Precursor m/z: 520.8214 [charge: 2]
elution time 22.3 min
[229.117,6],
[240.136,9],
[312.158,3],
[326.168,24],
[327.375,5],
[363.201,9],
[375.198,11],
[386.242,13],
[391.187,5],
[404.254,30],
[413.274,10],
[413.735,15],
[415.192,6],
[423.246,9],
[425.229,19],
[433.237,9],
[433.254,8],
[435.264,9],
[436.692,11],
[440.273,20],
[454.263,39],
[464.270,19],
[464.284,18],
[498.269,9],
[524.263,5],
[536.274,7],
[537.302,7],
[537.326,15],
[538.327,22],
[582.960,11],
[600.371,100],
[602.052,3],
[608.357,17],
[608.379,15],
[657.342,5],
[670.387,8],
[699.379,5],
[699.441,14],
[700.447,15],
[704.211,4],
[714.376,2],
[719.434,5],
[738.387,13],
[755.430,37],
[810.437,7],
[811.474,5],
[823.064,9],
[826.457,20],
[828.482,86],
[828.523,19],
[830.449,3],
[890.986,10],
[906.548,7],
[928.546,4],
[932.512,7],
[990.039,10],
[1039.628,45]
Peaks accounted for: 404.25 y3 +EKK | 600.37 y5 +PV | 699.44 y6 +V | 828.48 y7 +E | 464.28 y8^2 +V | 538.33 b5 | 386.24 y3-H2O
Rank 1: LVEVPVEKK, 0.99
Molecular formula: C48H85N11O14
Monoisotopic mass: 1039.6277 Da
Error: +0.5 ppm
Bonds covered: 6 of 8
Protein match: Articulin (CCNA_00711, A0A0H3C5D9)
Residues: 103-111

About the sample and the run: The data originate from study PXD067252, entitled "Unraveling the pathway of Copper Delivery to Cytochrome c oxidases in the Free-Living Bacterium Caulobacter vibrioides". The sample analysed here came from Caulobacter vibrioides NA1000. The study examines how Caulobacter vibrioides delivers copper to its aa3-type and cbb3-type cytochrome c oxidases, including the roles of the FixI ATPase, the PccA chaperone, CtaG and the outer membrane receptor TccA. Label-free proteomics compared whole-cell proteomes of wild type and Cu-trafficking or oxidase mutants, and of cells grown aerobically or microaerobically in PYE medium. Sample details: strain: NA1000; material: whole cells. Digestion protease: trypsin. For these measurements the instrument was timsTOF Pro.